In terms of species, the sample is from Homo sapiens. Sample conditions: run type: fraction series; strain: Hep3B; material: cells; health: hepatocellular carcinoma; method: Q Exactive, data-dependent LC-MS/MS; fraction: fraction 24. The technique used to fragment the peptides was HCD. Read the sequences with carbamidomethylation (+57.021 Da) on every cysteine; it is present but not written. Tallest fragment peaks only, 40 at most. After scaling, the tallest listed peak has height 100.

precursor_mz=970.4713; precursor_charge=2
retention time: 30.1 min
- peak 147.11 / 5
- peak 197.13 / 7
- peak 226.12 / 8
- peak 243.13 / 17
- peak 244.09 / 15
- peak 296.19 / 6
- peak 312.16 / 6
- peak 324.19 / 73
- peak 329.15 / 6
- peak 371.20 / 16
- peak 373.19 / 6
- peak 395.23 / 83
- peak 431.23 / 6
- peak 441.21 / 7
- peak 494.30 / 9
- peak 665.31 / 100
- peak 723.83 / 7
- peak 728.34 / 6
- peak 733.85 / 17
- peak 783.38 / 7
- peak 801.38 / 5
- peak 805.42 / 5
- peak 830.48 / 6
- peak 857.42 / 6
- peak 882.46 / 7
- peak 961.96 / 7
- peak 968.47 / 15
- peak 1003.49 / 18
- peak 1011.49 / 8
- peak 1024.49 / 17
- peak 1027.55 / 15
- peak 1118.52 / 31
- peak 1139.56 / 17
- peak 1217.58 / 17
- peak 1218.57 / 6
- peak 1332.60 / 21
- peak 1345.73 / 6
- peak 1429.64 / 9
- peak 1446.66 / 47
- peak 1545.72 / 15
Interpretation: (pyro)-QVLAVNDVDFQDIEHSK
How sure: high, 99%
PTMs: cyclisation to pyroglutamate on the N-terminus
Chemical formula: C85H130N22O30
Monoisotopic mass: 1938.9323 Da
Precursor error: -2.2 ppm
From protein: PDZ domain-containing protein 11 (PDZD11, Q5EBL8)
Protein positions: 93-109
Species: Homo sapiens
Measured neutral mass: 1938.928 Da
Order not shown by the fragments: Q1-L3, F10-Q11, D12-E14, H15-S16
Peaks accounted for: 147.11 = y(1)+ | 371.20 = y(3)+ | 728.34 = y(6)+ | 1003.49 = y(8)+ | 1118.52 = y(9)+ | 1217.58 = y(10)+ | 1332.60 = y(11)+ | 1446.66 = y(12)+ | 723.83 = y(12)++ | 1545.72 = y(13)+ | 324.19 = b(3)+ | 395.23 = b(4)+ | 494.30 = b(5)+ | 1429.64 = y(12)-NH3+ | 805.42 = b(8)-NH3+ | 296.19 = a(3)+ | 961.96 = p-NH3++ | 243.13 = internal-IE | 244.09 = internal-QD | 329.15 = internal-VND